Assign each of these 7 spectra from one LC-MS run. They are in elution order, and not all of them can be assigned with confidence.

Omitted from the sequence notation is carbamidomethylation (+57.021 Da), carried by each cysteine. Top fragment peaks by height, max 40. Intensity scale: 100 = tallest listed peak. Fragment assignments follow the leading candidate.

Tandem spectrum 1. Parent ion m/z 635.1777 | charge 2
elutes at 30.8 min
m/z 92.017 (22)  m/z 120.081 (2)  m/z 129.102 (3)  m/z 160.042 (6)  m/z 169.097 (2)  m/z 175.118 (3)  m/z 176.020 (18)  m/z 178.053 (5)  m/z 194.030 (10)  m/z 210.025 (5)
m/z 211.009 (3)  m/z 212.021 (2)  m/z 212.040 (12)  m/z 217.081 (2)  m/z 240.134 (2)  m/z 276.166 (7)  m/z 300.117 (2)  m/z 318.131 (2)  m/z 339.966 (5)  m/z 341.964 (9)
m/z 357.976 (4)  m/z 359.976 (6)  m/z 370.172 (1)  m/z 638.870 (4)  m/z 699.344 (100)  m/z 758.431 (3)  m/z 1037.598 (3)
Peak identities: -
Proposed peptide: not identified
Precursor neutral mass: 1268.341 Da

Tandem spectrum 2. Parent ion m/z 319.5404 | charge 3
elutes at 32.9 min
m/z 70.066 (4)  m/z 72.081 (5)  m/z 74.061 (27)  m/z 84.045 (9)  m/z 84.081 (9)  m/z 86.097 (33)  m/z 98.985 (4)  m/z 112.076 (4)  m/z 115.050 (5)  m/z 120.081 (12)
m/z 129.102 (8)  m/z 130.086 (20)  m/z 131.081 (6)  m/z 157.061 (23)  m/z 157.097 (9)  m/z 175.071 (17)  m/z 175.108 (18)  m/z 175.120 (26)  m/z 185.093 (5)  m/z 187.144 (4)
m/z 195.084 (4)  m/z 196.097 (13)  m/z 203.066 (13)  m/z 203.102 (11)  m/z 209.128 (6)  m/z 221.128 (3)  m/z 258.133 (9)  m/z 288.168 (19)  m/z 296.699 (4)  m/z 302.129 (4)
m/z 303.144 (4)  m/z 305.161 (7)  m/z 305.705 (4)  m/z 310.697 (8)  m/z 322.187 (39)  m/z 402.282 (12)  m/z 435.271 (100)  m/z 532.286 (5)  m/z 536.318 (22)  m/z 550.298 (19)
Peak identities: -
Proposed peptide: no peptide assigned
Precursor neutral mass: 955.599 Da

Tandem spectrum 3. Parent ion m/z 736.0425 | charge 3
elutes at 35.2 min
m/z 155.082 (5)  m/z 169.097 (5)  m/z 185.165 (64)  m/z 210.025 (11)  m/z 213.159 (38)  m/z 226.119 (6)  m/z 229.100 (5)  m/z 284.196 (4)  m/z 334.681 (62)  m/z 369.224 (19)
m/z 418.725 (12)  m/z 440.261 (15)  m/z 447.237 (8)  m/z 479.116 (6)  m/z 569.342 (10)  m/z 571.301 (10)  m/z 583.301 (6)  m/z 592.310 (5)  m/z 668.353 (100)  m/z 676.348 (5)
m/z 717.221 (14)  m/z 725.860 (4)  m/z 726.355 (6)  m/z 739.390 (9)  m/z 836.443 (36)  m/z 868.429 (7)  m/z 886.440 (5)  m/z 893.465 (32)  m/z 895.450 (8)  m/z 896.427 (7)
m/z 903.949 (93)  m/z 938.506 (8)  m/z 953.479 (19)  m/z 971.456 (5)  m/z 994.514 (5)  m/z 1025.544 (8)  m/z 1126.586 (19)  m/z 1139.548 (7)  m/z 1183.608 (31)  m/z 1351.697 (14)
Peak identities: -
Proposed peptide: unassigned
Precursor neutral mass: 2205.106 Da

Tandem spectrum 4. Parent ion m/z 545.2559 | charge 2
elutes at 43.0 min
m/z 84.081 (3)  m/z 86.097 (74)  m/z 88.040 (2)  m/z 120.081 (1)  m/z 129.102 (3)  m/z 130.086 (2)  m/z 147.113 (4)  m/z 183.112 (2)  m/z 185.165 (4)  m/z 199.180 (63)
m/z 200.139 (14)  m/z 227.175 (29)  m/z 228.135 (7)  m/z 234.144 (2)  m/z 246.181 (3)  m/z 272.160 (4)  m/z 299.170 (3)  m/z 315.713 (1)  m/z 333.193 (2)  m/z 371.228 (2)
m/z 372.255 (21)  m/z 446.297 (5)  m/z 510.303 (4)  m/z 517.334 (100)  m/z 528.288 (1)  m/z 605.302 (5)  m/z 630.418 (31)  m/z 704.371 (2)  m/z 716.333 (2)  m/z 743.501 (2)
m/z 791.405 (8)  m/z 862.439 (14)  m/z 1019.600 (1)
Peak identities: -
Proposed peptide: not identified
Precursor neutral mass: 1088.497 Da

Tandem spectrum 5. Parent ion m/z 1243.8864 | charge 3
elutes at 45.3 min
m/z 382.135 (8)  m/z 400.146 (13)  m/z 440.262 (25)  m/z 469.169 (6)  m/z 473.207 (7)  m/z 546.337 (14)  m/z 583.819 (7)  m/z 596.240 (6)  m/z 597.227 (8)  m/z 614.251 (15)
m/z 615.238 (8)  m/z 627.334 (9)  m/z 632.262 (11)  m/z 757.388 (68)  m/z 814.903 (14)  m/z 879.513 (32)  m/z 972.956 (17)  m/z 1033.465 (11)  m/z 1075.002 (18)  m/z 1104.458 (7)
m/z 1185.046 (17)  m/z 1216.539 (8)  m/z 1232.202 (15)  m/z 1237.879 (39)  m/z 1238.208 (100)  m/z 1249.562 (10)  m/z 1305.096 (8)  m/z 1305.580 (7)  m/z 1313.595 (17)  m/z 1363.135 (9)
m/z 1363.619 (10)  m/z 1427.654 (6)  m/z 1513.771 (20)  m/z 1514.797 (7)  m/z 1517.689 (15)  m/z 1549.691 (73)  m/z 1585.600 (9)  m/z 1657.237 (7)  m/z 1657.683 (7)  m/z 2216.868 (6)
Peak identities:
y5: 546.337
y8 +PHV: 879.513
y8(2+): 440.262
y11(2+) +SAE: 583.819
y12(2+) +S: 627.334
y14 +PY: 1513.771
y14(2+): 757.388
y15(2+) +D: 814.903
y19(2+): 972.956
y21(2+) +GF: 1075.002
y23(2+) +GY: 1185.046
y24(2+) +E: 1249.562
y25(2+) +Q: 1313.595
y26(2+) +V: 1363.135
y27(2+) +E: 1427.654
y29(2+) +PM(ox): 1549.691
y31(2+) +SQ: 1657.237
b7: 632.262
b11: 1104.458
b22: 2216.868
y25-NH3(2+): 1305.096
y29-CH4SO(2+): 1517.689
b5-NH3: 400.146
b7-H2O: 614.251
b7-NH3: 615.238
precursor-H2O(3+): 1237.879
precursor-NH3(3+): 1238.208
int(PM(ox)EV): 473.207
Proposed peptide: QGSGSSQPM(ox)EVQEGYGFGSGDDPYSSAEPHVSGVKR
Confidence: highly likely
Molecular formula: C156H233N45O60S; Precursor neutral mass: 3728.637 Da

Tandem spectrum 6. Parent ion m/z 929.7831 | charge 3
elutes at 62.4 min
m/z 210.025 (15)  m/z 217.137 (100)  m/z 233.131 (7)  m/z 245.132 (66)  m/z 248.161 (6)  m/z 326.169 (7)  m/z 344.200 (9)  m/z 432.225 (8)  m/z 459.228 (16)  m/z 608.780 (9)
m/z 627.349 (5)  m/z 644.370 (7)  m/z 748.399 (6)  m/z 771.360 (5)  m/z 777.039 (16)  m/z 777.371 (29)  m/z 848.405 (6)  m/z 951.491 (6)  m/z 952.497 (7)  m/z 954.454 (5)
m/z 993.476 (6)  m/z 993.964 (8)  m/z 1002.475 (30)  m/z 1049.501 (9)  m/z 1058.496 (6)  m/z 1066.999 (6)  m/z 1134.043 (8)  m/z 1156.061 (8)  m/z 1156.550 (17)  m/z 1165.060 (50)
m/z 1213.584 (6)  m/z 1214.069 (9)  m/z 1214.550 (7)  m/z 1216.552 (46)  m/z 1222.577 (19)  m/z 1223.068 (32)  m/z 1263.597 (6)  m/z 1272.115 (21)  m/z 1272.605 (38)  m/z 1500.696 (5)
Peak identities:
y2 +TK: 248.161
y6: 748.399
y7(2+) +D: 432.225
y8 +W: 1049.501
y16(2+): 1002.475
y17(2+) +E: 1066.999
y19(2+) +PV: 1165.060
y20(2+) +D: 1222.577
y21(2+) +V: 1272.115
b2 +MI: 245.132
b3 +V: 344.200
b4 +D: 459.228
b19(2+): 1134.043
y13-NH3(2+): 848.405
y16-H2O(2+): 993.476
y16-NH3(2+): 993.964
y17-NH3(2+): 1058.496
y19-H2O(2+): 1156.061
y19-NH3(2+): 1156.550
y20-H2O(2+): 1213.584
y20-NH3(2+): 1214.069
y21-NH3(2+): 1263.597
b16-NH3(2+): 954.454
a2: 217.137
int(PVE): 326.169
y20(2+) M+1: 1223.068
Proposed peptide: MIVDPVEPHGEMKFQWDLNAW(ox)TK
Confidence: about even
Next best: MIVDPVEPHGEM(ox)KFQWDLNAWTK (less likely)
These differ only in where the modification sits.
Precursor neutral mass: 2786.327 Da

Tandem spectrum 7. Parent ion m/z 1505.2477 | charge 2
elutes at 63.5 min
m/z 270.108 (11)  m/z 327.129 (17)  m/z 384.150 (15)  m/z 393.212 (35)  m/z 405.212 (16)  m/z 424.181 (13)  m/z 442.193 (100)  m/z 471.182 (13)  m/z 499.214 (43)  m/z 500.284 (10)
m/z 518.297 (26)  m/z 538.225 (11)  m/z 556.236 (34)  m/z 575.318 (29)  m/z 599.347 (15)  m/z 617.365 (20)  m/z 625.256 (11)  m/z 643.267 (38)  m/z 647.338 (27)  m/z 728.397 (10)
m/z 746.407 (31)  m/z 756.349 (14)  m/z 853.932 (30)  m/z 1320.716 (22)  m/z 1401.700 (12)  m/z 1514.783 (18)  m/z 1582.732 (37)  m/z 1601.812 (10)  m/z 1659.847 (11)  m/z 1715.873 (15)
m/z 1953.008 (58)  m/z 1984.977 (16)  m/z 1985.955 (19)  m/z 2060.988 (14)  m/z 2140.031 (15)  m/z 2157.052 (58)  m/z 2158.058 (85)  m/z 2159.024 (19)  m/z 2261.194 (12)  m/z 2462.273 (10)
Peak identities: -
Proposed peptide: no reliable match
Precursor neutral mass: 3008.481 Da

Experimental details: The origin of the sample is Homo sapiens. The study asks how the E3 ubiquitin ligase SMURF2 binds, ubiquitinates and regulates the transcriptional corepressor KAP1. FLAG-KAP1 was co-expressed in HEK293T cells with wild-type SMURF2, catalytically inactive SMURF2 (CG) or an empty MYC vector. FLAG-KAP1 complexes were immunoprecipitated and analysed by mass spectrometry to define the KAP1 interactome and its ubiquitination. Recorded for this sample: strain: HEK293T; material: cells; genotype: FLAG-KAP1 overexpression. The digestion used trypsin. Instrument = Q Exactive; fragmentation = HCD.